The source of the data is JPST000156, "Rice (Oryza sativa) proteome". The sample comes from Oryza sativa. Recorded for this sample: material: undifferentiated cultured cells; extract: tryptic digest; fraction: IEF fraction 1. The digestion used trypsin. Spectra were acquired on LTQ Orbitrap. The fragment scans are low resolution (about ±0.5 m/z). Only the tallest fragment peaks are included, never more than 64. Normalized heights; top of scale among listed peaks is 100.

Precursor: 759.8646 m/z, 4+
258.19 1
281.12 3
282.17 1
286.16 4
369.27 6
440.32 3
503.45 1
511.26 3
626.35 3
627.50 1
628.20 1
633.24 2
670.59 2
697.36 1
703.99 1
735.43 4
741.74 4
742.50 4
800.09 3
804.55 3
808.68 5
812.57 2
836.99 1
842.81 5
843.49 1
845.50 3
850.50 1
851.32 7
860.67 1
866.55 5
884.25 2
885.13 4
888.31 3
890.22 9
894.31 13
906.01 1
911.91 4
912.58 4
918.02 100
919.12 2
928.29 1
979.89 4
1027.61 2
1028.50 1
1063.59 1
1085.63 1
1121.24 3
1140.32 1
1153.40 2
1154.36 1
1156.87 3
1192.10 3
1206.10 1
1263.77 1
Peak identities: 369.27 -> y3 +PPR; 440.32 -> y4 +A; 511.26 -> y5 +A; 626.35 -> y6 +D; 894.31 -> y25^3; 918.02 -> y26^3 +A; 286.16 -> b2 +VW; 1027.61 -> b9; 890.22 -> b25^3; 627.50 -> y6 iso1; 1028.50 -> b9 iso1
Suggested sequence: VWAEQNSLVIKGEGEKDPEDDADAAPPR, very strong
Modified residues: none; Formula: C130H202N36O48; Theoretical neutral mass: 3035.4472 Da; Precursor error: -5.9 ppm; Intensity explained: 58%; Bonds covered: 7 of 27; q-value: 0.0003; Residues the ladder does not order: V1-W2, E4-V9, I10-A22, P26-R28